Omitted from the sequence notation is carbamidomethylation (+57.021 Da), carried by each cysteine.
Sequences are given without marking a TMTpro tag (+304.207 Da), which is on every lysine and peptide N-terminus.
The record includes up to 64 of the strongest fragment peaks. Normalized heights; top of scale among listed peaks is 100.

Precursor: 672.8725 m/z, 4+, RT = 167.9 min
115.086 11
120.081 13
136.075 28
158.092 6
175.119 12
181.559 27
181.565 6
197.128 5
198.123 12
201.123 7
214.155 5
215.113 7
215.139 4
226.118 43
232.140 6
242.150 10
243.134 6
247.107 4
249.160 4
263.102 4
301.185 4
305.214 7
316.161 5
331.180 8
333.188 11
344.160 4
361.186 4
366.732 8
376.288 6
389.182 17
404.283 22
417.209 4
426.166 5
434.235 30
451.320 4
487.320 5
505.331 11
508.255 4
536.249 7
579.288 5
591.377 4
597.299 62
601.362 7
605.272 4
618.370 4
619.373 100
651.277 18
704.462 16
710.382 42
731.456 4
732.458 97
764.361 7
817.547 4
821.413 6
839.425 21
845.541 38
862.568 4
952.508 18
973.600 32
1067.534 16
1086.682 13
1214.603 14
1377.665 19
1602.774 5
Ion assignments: 175.119 -> y1 +R | 232.140 -> y2 +G | 333.188 -> y3 +T | 434.235 -> y4 +T | 597.299 -> y5 +Y | 710.382 -> y6 +I | 839.425 -> y7 +E | 952.508 -> y8 +L | 1067.534 -> y9 +D | 1214.603 -> y10 +F | 1377.665 -> y11 +Y | 1602.774 -> y13 +PQ | 404.283 -> b1 +V | 505.331 -> b2 +T | 619.373 -> b3 +N | 732.458 -> b4 +L | 845.541 -> b5 +L | 973.600 -> b6 +Q | 1086.682 -> b7 +L | 158.092 -> y1-NH3 | 215.113 -> y2-NH3 | 316.161 -> y3-NH3 | 417.209 -> y4-NH3 | 579.288 -> y5-H2O | 821.413 -> y7-H2O | 487.320 -> b2-H2O | 601.362 -> b3-H2O | 376.288 -> a1 | 591.377 -> a3 | 704.462 -> a4 | 817.547 -> a5 | 198.123 -> int(PQ-CO) | 214.155 -> int(LQ-CO) | 215.139 -> int(LE-CO) | 226.118 -> int(PQ) | 242.150 -> int(LQ) | 243.134 -> int(LE) | 263.102 -> int(FD) | 389.182 -> int(PQY) | 426.166 -> int(YFD) | 536.249 -> int(PQYF) | 651.277 -> int(PQYFD) | 764.361 -> int(PQYFDL) | 120.081 -> immonium F | 136.075 -> immonium Y | 305.214 -> tag ion
Putative IDs: {"VTNLLQLPQYFDLEIYTTGR": "high, 99%"}
Mods: only the fixed ones | Chemical formula: C118[13C]7H195N27[15N]2O36 | Matched intensity: 88% | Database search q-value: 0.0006 | Source protein: Cohesin subunit SA-2 (STAG2, Q8N3U4) | Organism: Homo sapiens | Observed mass: 2687.461 Da | Order not shown by the fragments: P8-Q9

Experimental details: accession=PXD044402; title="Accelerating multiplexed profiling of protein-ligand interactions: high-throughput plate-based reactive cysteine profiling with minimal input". Organism(s): Homo sapiens. Sample details: strain: HEK293T; material: cell lysate; extract: DBIA-labelled cysteine peptides, streptavidin enrichment. The peptides come from proteins digested with trypsin. The peptide ions were fragmented by HCD; the mass spectrometer was Orbitrap Eclipse.